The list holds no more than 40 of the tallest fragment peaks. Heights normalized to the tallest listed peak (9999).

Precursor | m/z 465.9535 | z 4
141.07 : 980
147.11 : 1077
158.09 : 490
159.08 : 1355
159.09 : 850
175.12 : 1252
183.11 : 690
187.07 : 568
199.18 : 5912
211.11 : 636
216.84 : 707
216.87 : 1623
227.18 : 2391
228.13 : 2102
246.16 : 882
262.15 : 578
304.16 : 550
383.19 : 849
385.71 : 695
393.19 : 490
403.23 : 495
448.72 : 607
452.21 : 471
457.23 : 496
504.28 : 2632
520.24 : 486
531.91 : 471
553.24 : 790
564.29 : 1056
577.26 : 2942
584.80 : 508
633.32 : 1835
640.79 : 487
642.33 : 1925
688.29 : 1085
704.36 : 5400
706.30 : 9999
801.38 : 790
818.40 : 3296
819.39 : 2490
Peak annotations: y1 +R 175.12 | y2 +A 246.16 | y3 +M[Oxidation] 393.19 | y10++ 640.79 | b2 +GE 187.07 | y1-NH3 158.09 | a2 159.08 | imm(W) 159.09
Best candidate: GEWAHSRQEEEEM[Oxidation]AR 0.90
Share of listed intensity explained: 10% | Protein match: Chromogranin-A (CHGA, P05059) | Protein positions: 290-304 | Protein's organism: Bos taurus | Precursor neutral mass: 1859.785 Da | Residues whose order the peaks leave open: G1-E2, W3-H5, S6-E12
Looks chimeric with: LLEGEESR (2+, m/z 466.74): b2 227.18 | y2 262.15 | y4 520.24 | y5 577.26 | y6 706.30 | y7 819.39

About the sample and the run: Origin (species): Bos taurus. The sample: material: hypothalamic arcuate nucleus. Protein cleavage by trypsin. Instrument and fragmentation method: Q Exactive HF, HCD.